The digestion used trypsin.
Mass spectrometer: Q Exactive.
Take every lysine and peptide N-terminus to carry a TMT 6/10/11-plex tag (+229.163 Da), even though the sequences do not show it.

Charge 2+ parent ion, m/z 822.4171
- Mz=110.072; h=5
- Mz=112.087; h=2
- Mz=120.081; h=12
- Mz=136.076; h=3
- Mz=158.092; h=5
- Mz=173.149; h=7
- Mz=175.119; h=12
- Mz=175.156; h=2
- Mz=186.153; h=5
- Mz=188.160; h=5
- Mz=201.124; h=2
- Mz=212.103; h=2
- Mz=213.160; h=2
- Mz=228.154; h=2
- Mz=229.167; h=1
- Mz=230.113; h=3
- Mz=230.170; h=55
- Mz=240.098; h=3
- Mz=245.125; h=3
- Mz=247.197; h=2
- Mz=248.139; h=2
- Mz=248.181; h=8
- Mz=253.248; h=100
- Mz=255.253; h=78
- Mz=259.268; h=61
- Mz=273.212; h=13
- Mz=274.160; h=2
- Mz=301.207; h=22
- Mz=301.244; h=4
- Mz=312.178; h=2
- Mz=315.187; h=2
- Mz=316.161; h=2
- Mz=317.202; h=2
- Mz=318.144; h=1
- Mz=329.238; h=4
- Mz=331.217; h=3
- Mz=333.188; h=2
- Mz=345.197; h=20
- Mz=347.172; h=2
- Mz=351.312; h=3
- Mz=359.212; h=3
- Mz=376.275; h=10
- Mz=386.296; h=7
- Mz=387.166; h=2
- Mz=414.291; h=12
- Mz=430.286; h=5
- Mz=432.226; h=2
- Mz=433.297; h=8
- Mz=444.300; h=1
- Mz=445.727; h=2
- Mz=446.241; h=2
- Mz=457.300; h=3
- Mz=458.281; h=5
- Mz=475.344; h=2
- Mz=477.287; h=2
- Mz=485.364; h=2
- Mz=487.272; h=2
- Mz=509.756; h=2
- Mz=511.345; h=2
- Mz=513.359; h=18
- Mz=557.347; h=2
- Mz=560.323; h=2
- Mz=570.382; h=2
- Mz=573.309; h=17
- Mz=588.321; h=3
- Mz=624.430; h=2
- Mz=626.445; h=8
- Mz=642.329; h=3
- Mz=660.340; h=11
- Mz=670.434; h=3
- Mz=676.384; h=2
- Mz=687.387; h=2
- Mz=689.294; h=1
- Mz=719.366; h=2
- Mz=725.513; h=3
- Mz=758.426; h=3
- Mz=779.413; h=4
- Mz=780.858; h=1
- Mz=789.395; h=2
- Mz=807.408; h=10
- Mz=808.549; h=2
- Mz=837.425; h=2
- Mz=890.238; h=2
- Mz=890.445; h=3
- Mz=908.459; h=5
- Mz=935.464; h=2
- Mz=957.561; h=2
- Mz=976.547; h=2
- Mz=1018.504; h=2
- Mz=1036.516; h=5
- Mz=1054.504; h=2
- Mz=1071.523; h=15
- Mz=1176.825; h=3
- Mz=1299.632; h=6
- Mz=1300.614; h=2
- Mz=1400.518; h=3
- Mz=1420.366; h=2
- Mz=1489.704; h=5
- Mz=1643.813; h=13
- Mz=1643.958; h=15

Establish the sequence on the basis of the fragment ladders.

With m/z 822.4171 and charge 2+, the precursor has a neutral mass of 1642.820 Da.

Series: y; read from: C-terminus; start: water plus a proton (19.018):
y1 175.119: +156.101 = R
y3 333.188: +158.069 = a gap, perhaps A + S, or G + T
y 837.425: +504.237 = a stretch of undetermined residues
y 1071.523: +234.098 = a gap, perhaps A + Y, or F + S, or H + P
y 1299.632: +228.109 = a gap, perhaps D + L/I, or E + V, or M + P
Whole peptide (MH+) minus the last y ion: 344.19 = D with the terminal +229.16

Stepping through the b ions from the N-terminus, beginning from a proton (1.007):
b1 345.197: +344.190 = D with the terminal +229.16
b2 458.281: +113.084 = L/I
b3 573.309: +115.028 = D
b4 660.340: +87.031 = S
b5 807.408: +147.068 = F
b6 908.459: +101.051 = T
b7 1036.516: +128.057 = Q

Joining the ladders at b 1036.516 and y 333.188: 275.13 = a gap, perhaps F + Q

So far the sequence reads DLDSFTQ{275.13}{158.069}R, with masses in place of the unread parts. L is written for L/I.

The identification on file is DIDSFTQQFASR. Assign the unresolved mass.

Gap 275.13 -> QF (275.127)
Gap 158.069 -> AS (158.069)
The peptide's calculated mass is 1642.815 Da.

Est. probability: 99%
Assigned peaks: 112.087 -> immonium R-NH3; 120.081 -> immonium F; 158.092 -> y1-NH3; 175.119 -> y1; 230.170 -> intact tag; 245.125 -> y2-NH3; 316.161 -> y3-NH3; 317.202 -> a1; 333.188 -> y3; 345.197 -> b1; 347.172 -> int. QFA; 430.286 -> a2; 458.281 -> b2; 573.309 -> b3; 642.329 -> b4-H2O; 660.340 -> b4; 779.413 -> a5; 789.395 -> b5-H2O; 807.408 -> b5; 837.425 -> y7; 890.445 -> b6-H2O; 908.459 -> b6; 1018.504 -> b7-H2O; 1036.516 -> b7; 1054.504 -> y9-NH3; 1071.523 -> y9; 1299.632 -> y11; 1643.813 -> precursor